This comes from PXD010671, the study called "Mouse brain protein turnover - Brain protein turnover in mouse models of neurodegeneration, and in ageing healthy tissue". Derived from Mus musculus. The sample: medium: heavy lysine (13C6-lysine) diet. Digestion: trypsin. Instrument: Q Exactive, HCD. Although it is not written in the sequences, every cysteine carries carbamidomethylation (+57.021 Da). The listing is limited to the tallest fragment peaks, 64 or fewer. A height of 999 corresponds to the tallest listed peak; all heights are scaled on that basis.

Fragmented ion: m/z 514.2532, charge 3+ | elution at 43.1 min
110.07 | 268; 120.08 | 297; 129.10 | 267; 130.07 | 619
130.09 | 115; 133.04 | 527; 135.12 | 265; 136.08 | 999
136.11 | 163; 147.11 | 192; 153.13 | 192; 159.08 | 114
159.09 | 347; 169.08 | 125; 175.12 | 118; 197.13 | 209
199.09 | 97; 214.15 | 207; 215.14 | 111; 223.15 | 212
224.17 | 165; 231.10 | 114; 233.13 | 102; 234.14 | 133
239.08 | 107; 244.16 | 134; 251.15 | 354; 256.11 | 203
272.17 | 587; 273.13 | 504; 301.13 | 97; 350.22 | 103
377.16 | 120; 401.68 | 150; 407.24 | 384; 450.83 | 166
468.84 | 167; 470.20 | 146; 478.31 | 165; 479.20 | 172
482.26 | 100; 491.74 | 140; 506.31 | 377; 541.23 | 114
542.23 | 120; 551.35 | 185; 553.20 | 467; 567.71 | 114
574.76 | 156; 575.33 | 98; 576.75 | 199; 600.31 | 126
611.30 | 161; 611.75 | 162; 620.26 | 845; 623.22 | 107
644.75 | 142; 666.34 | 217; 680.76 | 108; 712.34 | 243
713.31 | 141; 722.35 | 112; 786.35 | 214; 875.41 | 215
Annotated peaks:
136.08,imm(Y)
133.04,imm(C(cam))
407.24,b4
506.31,b5
251.15,b2
110.07,imm(H)
135.12,y1-H2O
712.34,y6
666.34,b6
875.41,y7
223.15,a2
153.13,y1
478.31,a5
224.17,y2
136.11,y1-NH3
611.30,y5
350.22,b3
482.26,y4
Proposed peptides:
* HLVGVCYTEEEAK[Label:13C(6)] - 99%
Mods: a heavy SILAC label on K13
Elemental formula: C60[13C]6H103N17O23S
Theoretical neutral mass: 1539.7335 Da
Intensity explained: 36%
Bonds covered: 10 of 12
Observed mass: 1539.738 Da
Order not shown by the fragments: H1-L2